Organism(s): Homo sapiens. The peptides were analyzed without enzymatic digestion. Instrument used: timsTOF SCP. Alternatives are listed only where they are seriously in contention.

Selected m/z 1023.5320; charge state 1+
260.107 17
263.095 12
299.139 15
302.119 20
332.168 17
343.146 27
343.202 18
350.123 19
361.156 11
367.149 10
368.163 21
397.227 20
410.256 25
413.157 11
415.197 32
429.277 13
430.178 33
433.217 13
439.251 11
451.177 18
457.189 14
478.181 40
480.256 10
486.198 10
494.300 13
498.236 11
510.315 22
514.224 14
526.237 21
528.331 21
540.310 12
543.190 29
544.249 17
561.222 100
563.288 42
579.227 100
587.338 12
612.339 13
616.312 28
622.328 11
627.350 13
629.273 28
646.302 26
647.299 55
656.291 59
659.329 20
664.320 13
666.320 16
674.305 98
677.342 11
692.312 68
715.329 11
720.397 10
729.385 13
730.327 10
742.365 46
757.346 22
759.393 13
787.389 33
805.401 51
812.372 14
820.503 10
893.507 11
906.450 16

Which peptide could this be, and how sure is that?
1. SMMQTLLTV - 0.99

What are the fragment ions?
internal-MQT-H2O at 343.146; internal-QTL at 343.202; b3 at 350.123; internal-MQT at 361.156; internal-TLLT at 429.277; b4 at 478.181; b5-H2O at 561.222; b5 at 579.227; a6 at 664.320; b6-H2O at 674.305; b6 at 692.312; b7-H2O at 787.389; b7 at 805.401; b8 at 906.450